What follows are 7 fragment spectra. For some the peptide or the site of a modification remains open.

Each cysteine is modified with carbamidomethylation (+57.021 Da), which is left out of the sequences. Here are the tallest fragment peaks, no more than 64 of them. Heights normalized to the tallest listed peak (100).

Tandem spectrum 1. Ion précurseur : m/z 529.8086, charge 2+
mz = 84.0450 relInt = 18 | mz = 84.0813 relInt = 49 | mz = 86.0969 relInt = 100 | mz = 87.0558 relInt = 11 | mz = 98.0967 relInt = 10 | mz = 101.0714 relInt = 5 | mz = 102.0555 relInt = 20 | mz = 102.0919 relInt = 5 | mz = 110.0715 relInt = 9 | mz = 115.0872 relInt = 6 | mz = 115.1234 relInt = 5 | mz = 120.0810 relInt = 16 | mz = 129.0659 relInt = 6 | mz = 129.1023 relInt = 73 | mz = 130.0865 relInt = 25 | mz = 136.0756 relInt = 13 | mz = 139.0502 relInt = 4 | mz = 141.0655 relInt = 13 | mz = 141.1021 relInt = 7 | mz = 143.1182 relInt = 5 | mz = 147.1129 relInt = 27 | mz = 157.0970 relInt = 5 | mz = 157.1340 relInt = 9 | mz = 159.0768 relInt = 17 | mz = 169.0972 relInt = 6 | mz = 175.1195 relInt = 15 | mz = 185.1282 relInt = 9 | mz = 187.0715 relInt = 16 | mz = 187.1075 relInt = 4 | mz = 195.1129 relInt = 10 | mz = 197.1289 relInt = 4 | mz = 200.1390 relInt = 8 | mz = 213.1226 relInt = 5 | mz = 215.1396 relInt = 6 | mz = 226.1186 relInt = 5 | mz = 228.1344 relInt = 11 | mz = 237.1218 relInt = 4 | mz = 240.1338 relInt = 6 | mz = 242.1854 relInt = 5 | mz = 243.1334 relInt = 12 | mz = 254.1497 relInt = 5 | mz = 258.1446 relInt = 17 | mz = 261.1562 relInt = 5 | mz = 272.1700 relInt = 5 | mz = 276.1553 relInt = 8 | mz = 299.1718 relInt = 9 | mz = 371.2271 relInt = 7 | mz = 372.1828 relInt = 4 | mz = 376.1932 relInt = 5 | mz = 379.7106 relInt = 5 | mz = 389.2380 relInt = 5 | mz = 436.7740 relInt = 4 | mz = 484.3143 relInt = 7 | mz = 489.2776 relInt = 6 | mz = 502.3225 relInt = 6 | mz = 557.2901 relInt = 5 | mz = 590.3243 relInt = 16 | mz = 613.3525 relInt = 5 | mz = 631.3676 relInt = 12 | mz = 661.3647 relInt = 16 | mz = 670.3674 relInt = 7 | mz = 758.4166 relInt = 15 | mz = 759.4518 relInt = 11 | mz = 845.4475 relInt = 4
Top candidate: GELKELLEK [firm, 98%]
Modified residues: none
Molecular formula: C47H83N11O16
Theoretical neutral mass: 1057.6019 Da
Cleavages seen: 7 of 8
Marked peaks:
  84.05 Imm-E-H2O
  84.08 Imm-K-NH3
  86.10 Imm-L/I
  102.06 Imm-E
  129.10 y1-H2O
  130.09 y1-NH3
  147.11 y1
  159.08 a2
  187.07 b2
  258.14 y2-H2O
  276.16 y2
  371.23 y3-H2O
  389.24 y3
  436.77 y7++
  484.31 y4-H2O
  502.32 y4
  557.29 b5
  613.35 y5-H2O
  631.37 y5
  670.37 b6
  759.45 y6

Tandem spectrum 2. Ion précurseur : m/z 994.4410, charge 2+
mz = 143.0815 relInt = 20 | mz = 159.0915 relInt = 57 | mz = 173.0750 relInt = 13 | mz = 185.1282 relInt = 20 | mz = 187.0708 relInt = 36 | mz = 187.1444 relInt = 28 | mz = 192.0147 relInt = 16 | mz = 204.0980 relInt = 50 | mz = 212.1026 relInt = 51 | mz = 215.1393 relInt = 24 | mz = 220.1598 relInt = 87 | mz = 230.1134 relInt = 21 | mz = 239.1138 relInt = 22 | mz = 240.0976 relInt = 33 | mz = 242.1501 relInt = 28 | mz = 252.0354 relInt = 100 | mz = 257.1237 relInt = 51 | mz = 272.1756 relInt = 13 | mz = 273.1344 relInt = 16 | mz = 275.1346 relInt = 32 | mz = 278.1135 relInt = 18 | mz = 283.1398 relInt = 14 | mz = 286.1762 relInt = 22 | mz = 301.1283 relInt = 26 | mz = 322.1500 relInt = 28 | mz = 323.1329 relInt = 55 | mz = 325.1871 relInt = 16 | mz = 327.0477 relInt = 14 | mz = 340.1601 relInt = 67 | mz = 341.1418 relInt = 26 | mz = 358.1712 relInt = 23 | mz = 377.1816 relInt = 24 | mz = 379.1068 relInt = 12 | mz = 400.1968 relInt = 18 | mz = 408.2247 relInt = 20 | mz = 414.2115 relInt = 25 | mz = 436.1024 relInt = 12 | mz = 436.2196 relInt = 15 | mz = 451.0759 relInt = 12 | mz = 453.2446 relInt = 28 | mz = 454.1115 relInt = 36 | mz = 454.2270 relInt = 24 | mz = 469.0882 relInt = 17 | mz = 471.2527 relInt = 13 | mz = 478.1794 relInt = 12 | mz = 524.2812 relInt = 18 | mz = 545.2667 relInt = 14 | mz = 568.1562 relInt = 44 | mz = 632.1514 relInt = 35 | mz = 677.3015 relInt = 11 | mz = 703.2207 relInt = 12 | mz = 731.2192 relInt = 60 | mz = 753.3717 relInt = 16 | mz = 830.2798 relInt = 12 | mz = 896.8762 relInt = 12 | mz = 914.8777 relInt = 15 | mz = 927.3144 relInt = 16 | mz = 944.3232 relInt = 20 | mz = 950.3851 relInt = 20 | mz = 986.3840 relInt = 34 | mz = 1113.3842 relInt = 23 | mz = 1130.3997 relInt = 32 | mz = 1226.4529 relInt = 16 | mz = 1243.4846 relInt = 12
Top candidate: no confident match

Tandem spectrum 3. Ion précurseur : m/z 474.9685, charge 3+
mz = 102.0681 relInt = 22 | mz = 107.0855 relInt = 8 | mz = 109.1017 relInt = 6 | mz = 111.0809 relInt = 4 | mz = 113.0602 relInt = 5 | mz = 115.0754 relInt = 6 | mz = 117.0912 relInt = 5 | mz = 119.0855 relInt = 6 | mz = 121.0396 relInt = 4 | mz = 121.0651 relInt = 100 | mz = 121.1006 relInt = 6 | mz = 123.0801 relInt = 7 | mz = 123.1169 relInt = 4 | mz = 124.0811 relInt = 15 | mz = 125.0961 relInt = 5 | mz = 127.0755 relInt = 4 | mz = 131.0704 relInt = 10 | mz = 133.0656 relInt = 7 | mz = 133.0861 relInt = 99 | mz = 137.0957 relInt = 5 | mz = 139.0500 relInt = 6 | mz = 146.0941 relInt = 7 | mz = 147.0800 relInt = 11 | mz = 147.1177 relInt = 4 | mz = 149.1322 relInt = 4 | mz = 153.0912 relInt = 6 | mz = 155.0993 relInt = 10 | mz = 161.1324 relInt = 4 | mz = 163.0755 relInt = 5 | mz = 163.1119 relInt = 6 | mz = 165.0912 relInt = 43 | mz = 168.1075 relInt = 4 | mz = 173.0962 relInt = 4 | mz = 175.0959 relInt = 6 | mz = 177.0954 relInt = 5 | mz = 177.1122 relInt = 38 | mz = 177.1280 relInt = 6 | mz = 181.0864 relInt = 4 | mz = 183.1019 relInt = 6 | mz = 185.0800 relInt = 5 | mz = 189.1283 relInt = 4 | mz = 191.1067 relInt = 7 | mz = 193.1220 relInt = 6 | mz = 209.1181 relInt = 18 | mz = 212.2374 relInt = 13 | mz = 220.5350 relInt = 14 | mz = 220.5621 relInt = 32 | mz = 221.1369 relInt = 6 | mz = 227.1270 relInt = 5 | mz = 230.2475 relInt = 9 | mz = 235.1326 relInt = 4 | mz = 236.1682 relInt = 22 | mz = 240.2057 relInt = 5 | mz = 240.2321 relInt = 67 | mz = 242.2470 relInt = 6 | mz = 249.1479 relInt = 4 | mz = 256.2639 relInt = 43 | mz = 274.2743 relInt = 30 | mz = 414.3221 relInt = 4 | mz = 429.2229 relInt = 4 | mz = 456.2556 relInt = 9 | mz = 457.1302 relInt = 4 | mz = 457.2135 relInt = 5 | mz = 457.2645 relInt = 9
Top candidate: unidentified

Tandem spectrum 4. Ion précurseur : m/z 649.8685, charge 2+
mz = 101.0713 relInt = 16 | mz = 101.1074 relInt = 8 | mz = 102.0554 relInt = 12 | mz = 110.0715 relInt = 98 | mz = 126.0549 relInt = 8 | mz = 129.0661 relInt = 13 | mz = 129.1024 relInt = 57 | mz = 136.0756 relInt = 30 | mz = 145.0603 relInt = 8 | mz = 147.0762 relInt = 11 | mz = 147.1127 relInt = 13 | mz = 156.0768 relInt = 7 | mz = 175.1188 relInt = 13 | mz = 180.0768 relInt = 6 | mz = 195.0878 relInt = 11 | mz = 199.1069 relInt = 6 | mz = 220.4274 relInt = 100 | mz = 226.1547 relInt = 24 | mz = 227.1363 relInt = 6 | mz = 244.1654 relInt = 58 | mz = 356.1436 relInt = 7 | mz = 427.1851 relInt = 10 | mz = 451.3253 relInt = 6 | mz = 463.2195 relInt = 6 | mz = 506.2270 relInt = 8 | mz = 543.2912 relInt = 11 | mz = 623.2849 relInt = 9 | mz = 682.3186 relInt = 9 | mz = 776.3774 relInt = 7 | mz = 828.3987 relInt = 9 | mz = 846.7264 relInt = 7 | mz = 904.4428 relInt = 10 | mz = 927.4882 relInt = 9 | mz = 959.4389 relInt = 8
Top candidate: none found

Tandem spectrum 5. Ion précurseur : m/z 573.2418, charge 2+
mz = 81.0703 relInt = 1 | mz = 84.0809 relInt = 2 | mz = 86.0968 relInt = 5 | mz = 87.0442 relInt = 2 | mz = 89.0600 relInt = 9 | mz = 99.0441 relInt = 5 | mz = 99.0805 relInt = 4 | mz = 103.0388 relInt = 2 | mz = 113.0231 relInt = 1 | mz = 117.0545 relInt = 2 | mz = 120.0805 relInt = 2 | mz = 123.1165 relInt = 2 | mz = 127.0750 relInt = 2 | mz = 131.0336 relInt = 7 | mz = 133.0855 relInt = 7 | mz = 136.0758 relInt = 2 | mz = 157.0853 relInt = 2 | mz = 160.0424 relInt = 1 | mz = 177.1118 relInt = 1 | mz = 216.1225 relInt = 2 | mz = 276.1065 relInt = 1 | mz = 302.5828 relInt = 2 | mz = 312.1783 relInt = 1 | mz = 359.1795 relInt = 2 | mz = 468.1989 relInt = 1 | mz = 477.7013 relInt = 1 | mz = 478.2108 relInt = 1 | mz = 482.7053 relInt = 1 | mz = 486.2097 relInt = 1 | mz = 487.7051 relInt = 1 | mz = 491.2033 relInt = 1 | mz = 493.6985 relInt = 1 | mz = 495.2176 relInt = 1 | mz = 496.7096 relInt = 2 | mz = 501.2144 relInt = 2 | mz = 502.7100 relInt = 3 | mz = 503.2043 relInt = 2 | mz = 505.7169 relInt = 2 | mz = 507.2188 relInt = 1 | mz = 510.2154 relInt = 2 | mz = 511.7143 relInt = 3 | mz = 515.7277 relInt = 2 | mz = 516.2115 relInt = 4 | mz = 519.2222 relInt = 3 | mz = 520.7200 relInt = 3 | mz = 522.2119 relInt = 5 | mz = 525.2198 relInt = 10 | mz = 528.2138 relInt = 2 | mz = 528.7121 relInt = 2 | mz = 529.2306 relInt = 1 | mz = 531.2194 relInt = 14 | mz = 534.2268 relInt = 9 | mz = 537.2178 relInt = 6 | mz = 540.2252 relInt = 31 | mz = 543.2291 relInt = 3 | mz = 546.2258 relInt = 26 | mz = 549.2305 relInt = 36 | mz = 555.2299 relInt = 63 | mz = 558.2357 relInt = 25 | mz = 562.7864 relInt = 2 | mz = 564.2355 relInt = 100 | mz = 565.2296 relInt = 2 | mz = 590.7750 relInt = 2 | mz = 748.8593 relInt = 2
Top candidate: unassigned

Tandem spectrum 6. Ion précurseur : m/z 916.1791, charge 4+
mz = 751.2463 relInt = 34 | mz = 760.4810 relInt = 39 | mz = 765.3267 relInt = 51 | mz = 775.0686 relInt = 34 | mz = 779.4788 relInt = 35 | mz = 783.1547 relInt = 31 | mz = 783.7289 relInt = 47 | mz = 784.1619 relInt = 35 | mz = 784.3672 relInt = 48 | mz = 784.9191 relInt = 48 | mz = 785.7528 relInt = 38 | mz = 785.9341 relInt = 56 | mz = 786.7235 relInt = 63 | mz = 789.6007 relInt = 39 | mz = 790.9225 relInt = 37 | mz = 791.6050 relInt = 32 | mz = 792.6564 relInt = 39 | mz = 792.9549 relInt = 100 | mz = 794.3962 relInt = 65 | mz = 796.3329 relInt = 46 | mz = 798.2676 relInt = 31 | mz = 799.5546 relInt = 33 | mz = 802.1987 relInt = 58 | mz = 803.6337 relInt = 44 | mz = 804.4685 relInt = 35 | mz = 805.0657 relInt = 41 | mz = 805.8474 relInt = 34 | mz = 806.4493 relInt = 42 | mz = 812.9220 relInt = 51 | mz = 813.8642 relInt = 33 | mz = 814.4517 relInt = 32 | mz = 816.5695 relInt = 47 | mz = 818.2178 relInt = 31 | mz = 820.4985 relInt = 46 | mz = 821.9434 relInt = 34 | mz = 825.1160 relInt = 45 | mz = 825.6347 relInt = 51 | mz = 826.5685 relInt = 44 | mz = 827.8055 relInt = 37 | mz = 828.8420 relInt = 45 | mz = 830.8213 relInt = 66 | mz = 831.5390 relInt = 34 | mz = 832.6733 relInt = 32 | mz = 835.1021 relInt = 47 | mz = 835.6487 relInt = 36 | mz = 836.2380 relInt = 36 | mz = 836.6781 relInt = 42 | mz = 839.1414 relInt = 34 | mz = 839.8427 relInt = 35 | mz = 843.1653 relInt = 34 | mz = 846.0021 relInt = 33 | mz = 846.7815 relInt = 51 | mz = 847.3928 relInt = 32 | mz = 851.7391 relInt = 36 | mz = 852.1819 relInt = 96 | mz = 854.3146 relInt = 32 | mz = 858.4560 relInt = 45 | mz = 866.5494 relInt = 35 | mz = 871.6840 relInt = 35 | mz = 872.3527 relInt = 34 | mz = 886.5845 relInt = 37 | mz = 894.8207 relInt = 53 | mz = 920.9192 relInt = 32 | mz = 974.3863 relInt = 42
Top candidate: no peptide assigned

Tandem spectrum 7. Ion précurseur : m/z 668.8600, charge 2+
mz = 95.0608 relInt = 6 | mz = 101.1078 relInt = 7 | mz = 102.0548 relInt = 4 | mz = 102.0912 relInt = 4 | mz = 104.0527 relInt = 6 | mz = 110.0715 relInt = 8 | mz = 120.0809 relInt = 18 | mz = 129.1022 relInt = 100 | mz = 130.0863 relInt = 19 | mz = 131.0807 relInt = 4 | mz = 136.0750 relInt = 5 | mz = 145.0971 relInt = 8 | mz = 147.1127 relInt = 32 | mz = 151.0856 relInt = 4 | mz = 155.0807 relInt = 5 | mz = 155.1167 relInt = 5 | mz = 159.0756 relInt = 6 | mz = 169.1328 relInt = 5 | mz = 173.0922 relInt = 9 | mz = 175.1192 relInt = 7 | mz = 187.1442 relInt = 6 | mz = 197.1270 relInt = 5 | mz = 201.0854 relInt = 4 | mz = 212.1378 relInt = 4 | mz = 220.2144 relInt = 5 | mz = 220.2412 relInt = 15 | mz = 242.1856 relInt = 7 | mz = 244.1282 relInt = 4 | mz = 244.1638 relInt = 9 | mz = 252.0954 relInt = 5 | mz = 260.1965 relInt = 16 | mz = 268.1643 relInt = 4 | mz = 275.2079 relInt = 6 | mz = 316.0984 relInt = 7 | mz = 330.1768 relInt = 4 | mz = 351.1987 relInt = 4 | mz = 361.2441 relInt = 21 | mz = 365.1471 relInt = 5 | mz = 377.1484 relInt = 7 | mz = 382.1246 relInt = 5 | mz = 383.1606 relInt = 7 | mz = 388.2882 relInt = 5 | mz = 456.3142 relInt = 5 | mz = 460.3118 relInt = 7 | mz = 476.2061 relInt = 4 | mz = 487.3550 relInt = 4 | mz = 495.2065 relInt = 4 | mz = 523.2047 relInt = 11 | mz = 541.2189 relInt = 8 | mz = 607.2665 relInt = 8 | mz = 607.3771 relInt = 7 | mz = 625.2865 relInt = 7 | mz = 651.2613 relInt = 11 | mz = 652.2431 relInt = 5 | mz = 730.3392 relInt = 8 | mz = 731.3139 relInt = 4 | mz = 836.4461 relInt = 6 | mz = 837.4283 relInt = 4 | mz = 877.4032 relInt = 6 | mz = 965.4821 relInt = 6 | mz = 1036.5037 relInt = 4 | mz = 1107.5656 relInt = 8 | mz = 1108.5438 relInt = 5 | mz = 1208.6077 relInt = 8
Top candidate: unassigned

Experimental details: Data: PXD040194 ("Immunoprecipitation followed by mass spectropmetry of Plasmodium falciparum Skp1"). The analysed material came from Plasmodium falciparum 3D7. Proteins were proteolysed with trypsin. The measurements used Q Exactive HF as the mass spectrometer and HCD for fragmentation.